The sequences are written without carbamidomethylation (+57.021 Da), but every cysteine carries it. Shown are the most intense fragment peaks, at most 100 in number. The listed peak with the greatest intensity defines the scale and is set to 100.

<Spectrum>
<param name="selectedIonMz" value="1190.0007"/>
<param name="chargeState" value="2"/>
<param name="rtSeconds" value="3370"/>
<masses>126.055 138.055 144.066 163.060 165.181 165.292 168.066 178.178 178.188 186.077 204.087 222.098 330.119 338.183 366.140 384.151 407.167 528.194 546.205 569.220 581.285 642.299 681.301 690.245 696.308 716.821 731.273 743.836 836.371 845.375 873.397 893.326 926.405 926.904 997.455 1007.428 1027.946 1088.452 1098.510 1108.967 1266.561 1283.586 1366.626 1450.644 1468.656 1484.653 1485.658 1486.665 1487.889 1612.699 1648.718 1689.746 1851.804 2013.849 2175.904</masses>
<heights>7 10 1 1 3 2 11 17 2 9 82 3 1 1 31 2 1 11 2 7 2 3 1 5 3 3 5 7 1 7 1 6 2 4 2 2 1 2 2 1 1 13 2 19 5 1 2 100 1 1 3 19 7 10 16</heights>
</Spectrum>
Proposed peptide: N[Glycan:HexNAc3Hex3]ATGMEVGWYR (confidence 90%)
Modified residues: an N-glycan of composition HexNAc3Hex3 on N1
Molecular formula: C98H151N19O47S
Theoretical neutral mass: 2377.9730 Da
Precursor error: +5.8 ppm
Matched intensity: 76%
Measured neutral mass: 2377.987 Da
Order not fixed by the main ion series: N1-A2, G4-V7, G8-W9, Y10-R11
Peak assignments: {"HexNAc fragment": 138.055, "HexNAc fragment": 144.066, "HexNAc-2H2O": 168.066, "HexNAc-H2O": 186.077, "HexNAc": 204.087, "y2": 338.183, "HexHexNAc": 366.140, "Hex2HexNAc": 528.194, "y4": 581.285, "Y0++": 642.299, "Y1++": 743.836, "Y2++": 845.375, "Y3++": 926.405, "Y3++ isotope": 926.904, "y8": 997.455, "Y4++": 1007.428, "Y5++": 1088.452, "y9": 1098.510, "Y0": 1283.586, "Y1": 1486.665, "Y2": 1689.746, "Y3": 1851.804, "Y4": 2013.849, "Y5": 2175.904}

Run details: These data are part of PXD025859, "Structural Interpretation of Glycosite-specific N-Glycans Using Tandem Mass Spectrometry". Sample details: organism: Mus musculus; material: brain; treatment: fucosidase. Digestion enzyme: trypsin. Run on Orbitrap Fusion Lumos, fragmented with HCD.